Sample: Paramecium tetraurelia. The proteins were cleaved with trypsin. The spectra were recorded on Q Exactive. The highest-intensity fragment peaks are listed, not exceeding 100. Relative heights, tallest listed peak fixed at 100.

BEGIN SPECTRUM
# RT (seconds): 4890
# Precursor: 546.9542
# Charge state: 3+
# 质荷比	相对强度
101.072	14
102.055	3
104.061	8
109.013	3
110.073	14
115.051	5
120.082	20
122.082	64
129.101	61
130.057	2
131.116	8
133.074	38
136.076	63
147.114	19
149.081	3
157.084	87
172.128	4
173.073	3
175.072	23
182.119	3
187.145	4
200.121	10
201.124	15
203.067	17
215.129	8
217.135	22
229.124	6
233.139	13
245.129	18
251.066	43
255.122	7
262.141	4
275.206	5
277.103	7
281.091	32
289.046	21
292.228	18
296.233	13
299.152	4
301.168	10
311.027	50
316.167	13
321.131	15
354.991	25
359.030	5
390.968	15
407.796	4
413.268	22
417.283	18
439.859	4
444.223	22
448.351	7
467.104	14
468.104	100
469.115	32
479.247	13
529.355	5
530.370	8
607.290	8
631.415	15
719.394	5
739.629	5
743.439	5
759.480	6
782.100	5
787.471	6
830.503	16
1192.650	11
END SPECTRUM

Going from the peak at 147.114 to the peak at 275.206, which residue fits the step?
Difference 128.092, in line with lysine (K) (residue mass 128.095).

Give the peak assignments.
147.11 → y1 +K
275.21 → y2 +K
417.28 → y4 +AA
530.37 → y5 +I
631.42 → y6 +T
759.48 → y7 +Q
830.50 → y8 +A
1192.65 → y11 +AQY
203.07 → b2 +SD
129.10 → y1-18
175.07 → a2
101.07 → imm. Q
120.08 → imm. F
136.08 → imm. Y

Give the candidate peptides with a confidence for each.
SDPFAQYAQTIAAKK (prob. 0.99)

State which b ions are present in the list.
b2.

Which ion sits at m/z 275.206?
The signal at m/z 275.206 corresponds to y2, namely the last 2 residues (KK), charge 1+.

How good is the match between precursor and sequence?
Error in ppm: -0.3 (calculated m/z 546.9544).